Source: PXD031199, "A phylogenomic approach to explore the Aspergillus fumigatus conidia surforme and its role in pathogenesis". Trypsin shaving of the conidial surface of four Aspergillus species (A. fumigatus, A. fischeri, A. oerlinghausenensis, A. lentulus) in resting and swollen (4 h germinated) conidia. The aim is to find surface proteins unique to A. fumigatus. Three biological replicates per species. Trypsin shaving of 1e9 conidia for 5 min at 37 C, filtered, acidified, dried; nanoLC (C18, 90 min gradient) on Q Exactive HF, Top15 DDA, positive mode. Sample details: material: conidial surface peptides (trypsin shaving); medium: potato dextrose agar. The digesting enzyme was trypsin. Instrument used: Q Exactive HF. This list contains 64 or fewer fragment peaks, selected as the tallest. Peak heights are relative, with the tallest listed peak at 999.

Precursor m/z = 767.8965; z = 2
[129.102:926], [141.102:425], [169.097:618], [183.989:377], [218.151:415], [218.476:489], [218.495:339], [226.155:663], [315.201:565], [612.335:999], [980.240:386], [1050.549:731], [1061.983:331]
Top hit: APTSQPAGAAAPAEPKA (90%)
Modified residues: none
Share of listed intensity explained: 61%
Bonds covered: 5 of 16
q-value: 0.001
Neutral mass: 1533.778 Da
Identified fragments:
y6	612.335
y12	1050.549
internal PK	226.155
b2	169.097
y3	315.201
a2	141.102
y2	218.151